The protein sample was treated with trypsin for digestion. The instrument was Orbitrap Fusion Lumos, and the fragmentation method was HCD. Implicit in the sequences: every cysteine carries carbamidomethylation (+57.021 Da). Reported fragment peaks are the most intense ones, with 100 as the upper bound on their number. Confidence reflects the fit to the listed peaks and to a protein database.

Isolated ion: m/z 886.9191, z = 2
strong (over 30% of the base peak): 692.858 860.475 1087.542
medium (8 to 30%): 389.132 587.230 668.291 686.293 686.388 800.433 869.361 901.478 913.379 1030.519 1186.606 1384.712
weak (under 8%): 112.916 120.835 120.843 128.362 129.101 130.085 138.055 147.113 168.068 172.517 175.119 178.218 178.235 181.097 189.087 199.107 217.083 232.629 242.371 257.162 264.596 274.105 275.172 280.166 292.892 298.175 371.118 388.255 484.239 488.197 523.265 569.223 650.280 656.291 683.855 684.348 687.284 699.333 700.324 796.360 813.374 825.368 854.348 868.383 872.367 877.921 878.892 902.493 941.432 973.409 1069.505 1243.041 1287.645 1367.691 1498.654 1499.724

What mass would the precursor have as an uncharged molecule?
The expression (m/z − 1.00728) × 2 evaluates to 1771.824 Da.

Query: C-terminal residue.
The residue is lysine (K).

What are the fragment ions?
{"y1 +K": 147.113, "y2 +Q": 275.172, "y3 +I": 388.255, "y6 +PSN": 686.388, "y7 +N": 800.433, "y8 +T": 901.478, "y9 +E": 1030.519, "y10 +G": 1087.542, "y11 +V": 1186.606, "y12 +T": 1287.645, "y13 +P": 1384.712, "y13^2+": 692.858, "y14 +D": 1499.724, "b2 +TD": 217.083, "b3 +G": 274.105, "b4 +D": 389.132, "b6 +PT": 587.230, "b7 +V": 686.293, "b9 +GE": 872.367, "b10 +T": 973.409, "b15": 1498.654, "y1-H2O": 129.101, "y1-NH3": 130.085, "y2-H2O": 257.162, "y13-NH3": 1367.691, "y13-H2O^2+": 683.855, "y13-NH3^2+": 684.348, "b4-H2O": 371.118, "b6-H2O": 569.223, "b7-H2O": 668.291, "b9-H2O": 854.348, "a2": 189.087, "prec-H2O^2+": 877.921, "int PT-H2O": 181.097, "int PT": 199.107, "int PTV-H2O": 280.166, "int PTV": 298.175, "int PTVGE": 484.239}

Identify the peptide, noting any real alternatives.
TDGDPTVGETNPSNIQK
Posterior probability: 0.99

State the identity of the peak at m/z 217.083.
The ion at m/z 217.083 is b2, corresponding to the first 2 residues (TD), charge 1+.

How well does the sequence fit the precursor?
+0.7 ppm, based on a calculated m/z of 886.9185.

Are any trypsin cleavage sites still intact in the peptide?
No.